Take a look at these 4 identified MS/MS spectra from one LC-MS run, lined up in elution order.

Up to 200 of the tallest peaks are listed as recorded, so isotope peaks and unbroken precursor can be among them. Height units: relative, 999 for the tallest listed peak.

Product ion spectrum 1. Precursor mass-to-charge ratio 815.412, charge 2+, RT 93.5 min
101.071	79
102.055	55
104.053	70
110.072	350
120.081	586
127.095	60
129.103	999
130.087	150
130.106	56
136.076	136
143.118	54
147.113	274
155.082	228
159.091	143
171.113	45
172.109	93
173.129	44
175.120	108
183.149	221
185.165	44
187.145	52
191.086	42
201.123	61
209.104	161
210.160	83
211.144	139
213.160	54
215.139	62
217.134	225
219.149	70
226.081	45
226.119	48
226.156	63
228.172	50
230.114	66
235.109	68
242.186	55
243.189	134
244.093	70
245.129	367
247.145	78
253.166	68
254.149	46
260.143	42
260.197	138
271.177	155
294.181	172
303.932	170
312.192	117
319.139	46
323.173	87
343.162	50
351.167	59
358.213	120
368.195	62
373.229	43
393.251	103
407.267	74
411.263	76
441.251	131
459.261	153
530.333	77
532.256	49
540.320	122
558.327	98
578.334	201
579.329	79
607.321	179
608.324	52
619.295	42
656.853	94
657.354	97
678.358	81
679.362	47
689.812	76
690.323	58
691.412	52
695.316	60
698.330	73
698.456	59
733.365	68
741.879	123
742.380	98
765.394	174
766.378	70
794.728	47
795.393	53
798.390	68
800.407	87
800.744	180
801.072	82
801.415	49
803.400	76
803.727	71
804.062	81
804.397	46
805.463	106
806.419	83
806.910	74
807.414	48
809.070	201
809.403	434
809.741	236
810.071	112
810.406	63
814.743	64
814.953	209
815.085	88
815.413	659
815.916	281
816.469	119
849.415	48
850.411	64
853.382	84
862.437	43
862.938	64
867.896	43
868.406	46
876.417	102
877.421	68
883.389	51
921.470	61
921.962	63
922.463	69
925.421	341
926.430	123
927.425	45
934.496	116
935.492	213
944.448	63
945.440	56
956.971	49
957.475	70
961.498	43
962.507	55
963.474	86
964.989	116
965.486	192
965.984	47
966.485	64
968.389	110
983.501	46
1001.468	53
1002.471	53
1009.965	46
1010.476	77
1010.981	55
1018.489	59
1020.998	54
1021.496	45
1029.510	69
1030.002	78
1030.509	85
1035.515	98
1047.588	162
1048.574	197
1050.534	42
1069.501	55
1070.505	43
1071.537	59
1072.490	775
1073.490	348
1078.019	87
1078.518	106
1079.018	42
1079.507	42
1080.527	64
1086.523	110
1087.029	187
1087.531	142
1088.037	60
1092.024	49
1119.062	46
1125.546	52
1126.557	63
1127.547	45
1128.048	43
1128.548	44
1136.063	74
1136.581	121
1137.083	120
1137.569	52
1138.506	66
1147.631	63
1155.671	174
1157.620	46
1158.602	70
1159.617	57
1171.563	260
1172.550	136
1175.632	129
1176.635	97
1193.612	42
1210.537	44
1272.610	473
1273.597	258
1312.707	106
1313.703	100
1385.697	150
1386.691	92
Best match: FPITVFC(+57.02)SAPTAYR (firm, 99%)
Modified residues: carbamidomethylation on C7 | Elemental formula: C76H112N18O20S | Calculated mass: 1628.8021 Da | Share of listed intensity explained: 30% | Bond coverage: 10 of 13 | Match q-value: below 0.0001 | Order taken from the database: P10-Y13
Annotation: 175.12 y1; 607.32 y5; 678.36 y6; 765.39 y7; 925.42 y8; 1072.49 y9; 1171.56 y10; 1272.61 y11; 1385.70 y12; 741.88 y13²⁺; 245.13 b2; 358.21 b3; 459.26 b4; 558.33 b5; 733.37 y13-NH3²⁺; 441.25 b4-H2O; 540.32 b5-H2O; 217.13 a2; 530.33 a5; 815.41 precursor²⁺; 294.18 int PIT-H2O; 312.19 int PIT; 411.26 int PITV; 120.08 immonium F; 136.08 immonium Y; 608.32 y5 isotope; 679.36 y6 isotope; 742.38 y13²⁺ isotope; 815.92 precursor²⁺ isotope; 926.43 y8 isotope; 1073.49 y9 isotope; 1386.69 y12 isotope

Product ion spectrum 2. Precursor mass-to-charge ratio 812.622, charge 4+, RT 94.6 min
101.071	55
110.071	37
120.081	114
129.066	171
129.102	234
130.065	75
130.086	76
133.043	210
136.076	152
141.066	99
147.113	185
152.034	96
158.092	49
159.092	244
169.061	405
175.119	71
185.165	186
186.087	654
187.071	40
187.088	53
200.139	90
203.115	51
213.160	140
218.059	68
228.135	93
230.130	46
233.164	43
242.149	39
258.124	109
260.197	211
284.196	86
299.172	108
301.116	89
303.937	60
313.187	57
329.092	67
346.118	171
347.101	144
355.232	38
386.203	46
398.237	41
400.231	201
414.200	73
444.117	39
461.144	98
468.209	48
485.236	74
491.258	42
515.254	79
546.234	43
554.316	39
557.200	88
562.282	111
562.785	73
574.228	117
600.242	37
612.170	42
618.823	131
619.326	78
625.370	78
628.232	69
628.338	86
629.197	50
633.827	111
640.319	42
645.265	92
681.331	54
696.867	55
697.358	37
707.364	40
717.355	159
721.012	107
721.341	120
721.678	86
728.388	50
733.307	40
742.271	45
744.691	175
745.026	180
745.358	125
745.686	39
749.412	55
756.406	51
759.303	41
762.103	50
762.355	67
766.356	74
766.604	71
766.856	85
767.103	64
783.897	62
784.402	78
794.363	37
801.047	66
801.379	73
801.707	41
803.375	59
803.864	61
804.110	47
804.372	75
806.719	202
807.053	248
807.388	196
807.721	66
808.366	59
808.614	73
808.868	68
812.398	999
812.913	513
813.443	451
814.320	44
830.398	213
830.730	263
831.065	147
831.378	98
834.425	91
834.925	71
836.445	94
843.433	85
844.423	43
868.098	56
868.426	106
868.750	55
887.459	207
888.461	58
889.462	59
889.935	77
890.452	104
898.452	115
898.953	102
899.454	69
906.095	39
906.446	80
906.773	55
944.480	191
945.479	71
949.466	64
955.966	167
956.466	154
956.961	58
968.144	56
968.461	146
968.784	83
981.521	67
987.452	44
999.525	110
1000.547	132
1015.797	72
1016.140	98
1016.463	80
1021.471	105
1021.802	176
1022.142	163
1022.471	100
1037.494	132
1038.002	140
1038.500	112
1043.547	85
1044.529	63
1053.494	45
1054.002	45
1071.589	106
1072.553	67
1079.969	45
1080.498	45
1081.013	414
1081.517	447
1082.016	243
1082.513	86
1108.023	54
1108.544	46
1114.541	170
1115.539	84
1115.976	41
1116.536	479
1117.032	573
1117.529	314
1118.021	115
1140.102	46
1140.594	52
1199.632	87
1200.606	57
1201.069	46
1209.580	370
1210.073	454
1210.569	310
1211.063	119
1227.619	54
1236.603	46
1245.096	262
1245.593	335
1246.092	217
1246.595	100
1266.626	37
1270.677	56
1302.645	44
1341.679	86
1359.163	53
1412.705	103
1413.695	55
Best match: GQC(+57.02)GENLAWASYDQTGKDVADRWYSEIK (firm, 99%)
Modified residues: carbamidomethylation on C3 | Elemental formula: C141H207N39O48S | Calculated mass: 3246.4676 Da | Share of listed intensity explained: 57% | Bond coverage: 17 of 27 | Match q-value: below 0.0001 | Order taken from the database: G1-Q2, G4-N6, G16-D18, V19-D21, W23-E26
Annotation: 147.11 y1; 260.20 y2; 981.52 y7; 491.26 y7²⁺; 633.83 y10²⁺; 783.90 y13²⁺; 834.43 y14²⁺; 898.45 y15²⁺; 955.97 y16²⁺; 1037.49 y17²⁺; 1081.01 y18²⁺; 721.01 y18³⁺; 1116.54 y19²⁺; 744.69 y19³⁺; 1209.58 y20²⁺; 806.72 y20³⁺; 1245.10 y21²⁺; 830.40 y21³⁺; 868.10 y22³⁺; 1021.47 y26³⁺; 766.36 y26⁴⁺; 186.09 b2; 346.12 b3; 759.30 b7; 808.37 b22³⁺; 129.10 y1-H2O; 130.09 y1-NH3; 889.94 y15-NH3²⁺; 1108.02 y19-NH3²⁺; 1201.07 y20-NH3²⁺; 169.06 b2-NH3; 329.09 b3-NH3; 629.20 b6-NH3; 158.09 a2; 187.07 int GE; 200.14 int NL-CO; 218.06 int C(+57.02)G; 228.14 int NL; 230.13 int AW-CO; 258.12 int AW; 299.17 int NLA; 301.12 int GEN; 347.10 int C(+57.02)GE; 414.20 int GENL; 461.14 int C(+57.02)GEN; 101.07 immonium Q; 133.04 immonium C(cam); 136.08 immonium Y; 159.09 immonium W; 721.34 y18³⁺ isotope; 721.68 y18³⁺ 2nd isotope; 745.03 y19³⁺ isotope; 745.36 y19³⁺ 2nd isotope; 766.60 y26⁴⁺ isotope; 766.86 y26⁴⁺ 2nd isotope; 767.10 y26⁴⁺ 3rd isotope; 784.40 y13²⁺ isotope; 807.05 y20³⁺ isotope; 807.39 y20³⁺ 2nd isotope; 807.72 y20³⁺ 3rd isotope; 830.73 y21³⁺ isotope; 831.07 y21³⁺ 2nd isotope; 834.93 y14²⁺ isotope; 868.43 y22³⁺ isotope; 898.95 y15²⁺ isotope; 899.45 y15²⁺ 2nd isotope; 956.47 y16²⁺ isotope; 956.96 y16²⁺ 2nd isotope; 1021.80 y26³⁺ isotope; 1022.14 y26³⁺ 2nd isotope; 1022.47 y26³⁺ 3rd isotope; 1038.00 y17²⁺ isotope; 1038.50 y17²⁺ 2nd isotope; 1081.52 y18²⁺ isotope; 1082.02 y18²⁺ 2nd isotope; 1082.51 y18²⁺ 3rd isotope; 1117.03 y19²⁺ isotope; 1117.53 y19²⁺ 2nd isotope; 1118.02 y19²⁺ 3rd isotope; 1210.07 y20²⁺ isotope; 1210.57 y20²⁺ 2nd isotope; 1211.06 y20²⁺ 3rd isotope; 1245.59 y21²⁺ isotope; 1246.09 y21²⁺ 2nd isotope; 1246.60 y21²⁺ 3rd isotope
Likely co-fragmented peptide: VIANLDYSDFQIVK, charge 2, m/z 812.93; its peaks: 213.16 b2; 284.20 b3; 398.24 b4; 1114.54 y9; 1227.62 y10; 1341.68 y11; 1412.71 y12

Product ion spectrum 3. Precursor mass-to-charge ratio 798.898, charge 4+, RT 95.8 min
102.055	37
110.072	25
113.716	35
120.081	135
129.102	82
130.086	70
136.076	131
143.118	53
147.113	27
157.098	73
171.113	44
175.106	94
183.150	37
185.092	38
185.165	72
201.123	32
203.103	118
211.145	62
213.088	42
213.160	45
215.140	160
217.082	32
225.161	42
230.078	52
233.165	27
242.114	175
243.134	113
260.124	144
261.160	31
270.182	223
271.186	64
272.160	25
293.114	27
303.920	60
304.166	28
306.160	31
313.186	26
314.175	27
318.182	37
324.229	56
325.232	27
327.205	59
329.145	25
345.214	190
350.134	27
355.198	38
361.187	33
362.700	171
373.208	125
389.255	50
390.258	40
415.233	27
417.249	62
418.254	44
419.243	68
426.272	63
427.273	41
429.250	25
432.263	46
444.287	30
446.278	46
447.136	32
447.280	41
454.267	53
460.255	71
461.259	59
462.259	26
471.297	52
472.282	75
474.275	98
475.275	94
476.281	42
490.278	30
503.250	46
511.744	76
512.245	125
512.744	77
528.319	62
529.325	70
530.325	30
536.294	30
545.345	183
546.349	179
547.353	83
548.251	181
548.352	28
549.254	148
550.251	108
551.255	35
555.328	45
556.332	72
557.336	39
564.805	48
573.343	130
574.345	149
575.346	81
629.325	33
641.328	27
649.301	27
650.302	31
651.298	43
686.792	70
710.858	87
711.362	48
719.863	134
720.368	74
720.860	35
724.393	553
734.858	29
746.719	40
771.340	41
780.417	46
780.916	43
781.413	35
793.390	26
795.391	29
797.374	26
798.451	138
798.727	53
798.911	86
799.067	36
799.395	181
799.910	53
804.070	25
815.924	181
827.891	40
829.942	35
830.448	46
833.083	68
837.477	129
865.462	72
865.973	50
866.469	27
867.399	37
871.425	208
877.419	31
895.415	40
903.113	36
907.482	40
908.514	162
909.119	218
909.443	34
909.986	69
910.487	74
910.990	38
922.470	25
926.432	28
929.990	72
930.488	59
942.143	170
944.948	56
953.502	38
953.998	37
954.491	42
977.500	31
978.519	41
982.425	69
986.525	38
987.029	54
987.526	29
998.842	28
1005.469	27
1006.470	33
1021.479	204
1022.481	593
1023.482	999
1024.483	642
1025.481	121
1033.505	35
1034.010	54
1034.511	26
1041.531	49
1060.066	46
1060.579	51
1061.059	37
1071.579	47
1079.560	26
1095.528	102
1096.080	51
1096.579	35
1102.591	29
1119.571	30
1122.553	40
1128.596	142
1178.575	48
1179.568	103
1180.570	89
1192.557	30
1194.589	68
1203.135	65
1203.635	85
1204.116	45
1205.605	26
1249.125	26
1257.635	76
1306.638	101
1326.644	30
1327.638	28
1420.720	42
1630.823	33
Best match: LESEDDVSQAFLEAVAEEKPHVKPYFSK (good, 90%)
Modified residues: none | Elemental formula: C144H218N34O48 | Calculated mass: 3191.5663 Da | Share of listed intensity explained: 10% | Bond coverage: 10 of 27 | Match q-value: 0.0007 | Order taken from the database: L1-E2, S3-V7, S8-A10, A16-K23, P24-S27
Annotation: 147.11 y1; 641.33 y5; 780.42 y13²⁺; 829.94 y14²⁺; 865.46 y15²⁺; 929.99 y16²⁺; 986.53 y17²⁺; 1060.07 y18²⁺; 1203.14 y21²⁺; 243.13 b2; 129.10 y1-H2O; 130.09 y1-NH3; 215.14 a2; 102.06 immonium E; 110.07 immonium H; 120.08 immonium F; 136.08 immonium Y; 780.92 y13²⁺ isotope; 781.41 y13²⁺ 2nd isotope; 830.45 y14²⁺ isotope; 930.49 y16²⁺ isotope; 987.03 y17²⁺ isotope; 987.53 y17²⁺ 2nd isotope; 1203.64 y21²⁺ isotope

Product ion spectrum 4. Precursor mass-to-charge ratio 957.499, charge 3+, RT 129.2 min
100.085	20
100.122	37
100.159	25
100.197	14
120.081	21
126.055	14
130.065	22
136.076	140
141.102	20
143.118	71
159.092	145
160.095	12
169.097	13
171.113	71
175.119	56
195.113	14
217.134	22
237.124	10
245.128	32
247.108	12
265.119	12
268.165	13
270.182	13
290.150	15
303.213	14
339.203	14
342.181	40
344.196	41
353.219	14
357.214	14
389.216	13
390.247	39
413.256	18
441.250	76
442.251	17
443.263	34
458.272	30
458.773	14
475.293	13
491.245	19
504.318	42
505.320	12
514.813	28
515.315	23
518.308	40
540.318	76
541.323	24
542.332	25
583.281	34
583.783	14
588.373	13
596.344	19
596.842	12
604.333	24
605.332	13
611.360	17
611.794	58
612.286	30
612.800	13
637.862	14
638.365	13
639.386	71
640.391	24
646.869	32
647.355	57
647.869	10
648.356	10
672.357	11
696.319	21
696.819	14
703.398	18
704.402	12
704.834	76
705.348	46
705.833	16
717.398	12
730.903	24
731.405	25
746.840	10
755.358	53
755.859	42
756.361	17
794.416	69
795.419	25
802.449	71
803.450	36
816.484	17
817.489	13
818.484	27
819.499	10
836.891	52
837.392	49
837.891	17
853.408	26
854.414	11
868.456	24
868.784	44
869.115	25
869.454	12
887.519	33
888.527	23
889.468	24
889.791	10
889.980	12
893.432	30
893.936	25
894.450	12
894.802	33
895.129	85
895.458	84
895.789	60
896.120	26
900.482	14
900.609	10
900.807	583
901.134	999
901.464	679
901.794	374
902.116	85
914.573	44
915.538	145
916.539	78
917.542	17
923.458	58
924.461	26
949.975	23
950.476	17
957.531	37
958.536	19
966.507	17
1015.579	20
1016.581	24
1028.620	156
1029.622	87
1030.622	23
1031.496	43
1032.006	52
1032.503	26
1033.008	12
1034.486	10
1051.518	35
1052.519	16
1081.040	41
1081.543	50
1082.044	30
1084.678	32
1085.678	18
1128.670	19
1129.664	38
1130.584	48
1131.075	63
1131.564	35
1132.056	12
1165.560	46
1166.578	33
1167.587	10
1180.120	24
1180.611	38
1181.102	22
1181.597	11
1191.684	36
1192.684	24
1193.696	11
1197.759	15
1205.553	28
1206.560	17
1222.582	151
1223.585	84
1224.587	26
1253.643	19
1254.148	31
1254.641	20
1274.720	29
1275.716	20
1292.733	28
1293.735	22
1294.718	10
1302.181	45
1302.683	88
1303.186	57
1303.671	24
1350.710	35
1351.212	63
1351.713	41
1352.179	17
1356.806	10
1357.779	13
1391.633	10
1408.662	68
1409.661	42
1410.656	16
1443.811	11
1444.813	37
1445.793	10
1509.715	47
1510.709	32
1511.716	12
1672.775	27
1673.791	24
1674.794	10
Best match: VAPPFVVVYLIYTWGNQEFEQSKR (firm, 99%)
Modified residues: none | Elemental formula: C137H200N32O36 | Calculated mass: 2869.4803 Da | Share of listed intensity explained: 33% | Bond coverage: 19 of 23 | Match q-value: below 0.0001 | Order taken from the database: V1-A2, F5-V6, V8-Y9, F19-E20
Annotation: 175.12 y1; 303.21 y2; 390.25 y3; 518.31 y4; 794.42 y6; 923.46 y7; 1051.52 y8; 1165.56 y9; 583.28 y9²⁺; 1222.58 y10; 611.79 y10²⁺; 1408.66 y11; 704.83 y11²⁺; 1509.72 y12; 755.36 y12²⁺; 1672.78 y13; 836.89 y13²⁺; 893.43 y14²⁺; 949.98 y15²⁺; 1081.04 y17²⁺; 1130.58 y18²⁺; 1253.64 y20²⁺; 1302.18 y21²⁺; 171.11 b2; 268.17 b3; 611.36 b6; 1034.49 y8-NH3; 1205.55 y10-NH3; 1391.63 y11-NH3; 696.32 y11-NH3²⁺; 746.84 y12-NH3²⁺; 1444.81 b13-H2O; 143.12 a2; 342.18 int PPF; 344.20 int PFV; 441.25 int PPFV; 443.26 int PFVV; 475.29 int VVYL; 540.32 int PPFVV; 542.33 int PFVVV; 639.39 int PPFVVV; 120.08 immonium F; 136.08 immonium Y; 159.09 immonium W; 160.10 immonium W isotope; 442.25 int PPFV isotope; 541.32 int PPFVV isotope; 583.78 y9²⁺ isotope; 640.39 int PPFVVV isotope; 696.82 y11-NH3²⁺ isotope; 755.86 y12²⁺ isotope; 756.36 y12²⁺ 2nd isotope; 795.42 y6 isotope; 837.39 y13²⁺ isotope; 837.89 y13²⁺ 2nd isotope; 893.94 y14²⁺ isotope; 924.46 y7 isotope; 950.48 y15²⁺ isotope; 1052.52 y8 isotope; 1081.54 y17²⁺ isotope; 1082.04 y17²⁺ 2nd isotope; 1206.56 y10-NH3 isotope; 1223.59 y10 isotope; 1224.59 y10 2nd isotope; 1254.15 y20²⁺ isotope; 1254.64 y20²⁺ 2nd isotope; 1302.68 y21²⁺ isotope; 1303.19 y21²⁺ 2nd isotope; 1409.66 y11 isotope; 1410.66 y11 2nd isotope; 1510.71 y12 isotope; 1511.72 y12 2nd isotope; 1673.79 y13 isotope; 1674.79 y13 2nd isotope

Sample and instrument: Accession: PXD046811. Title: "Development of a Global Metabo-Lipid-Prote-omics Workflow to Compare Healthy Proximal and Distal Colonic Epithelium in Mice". Sample from Mus musculus. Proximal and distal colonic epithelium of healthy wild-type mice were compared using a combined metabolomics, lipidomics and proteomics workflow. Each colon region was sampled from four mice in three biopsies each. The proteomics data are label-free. Sample conditions: genotype: wild type; health: healthy. For digestion, trypsin was used. Run on Q Exactive HF-X, fragmented with HCD.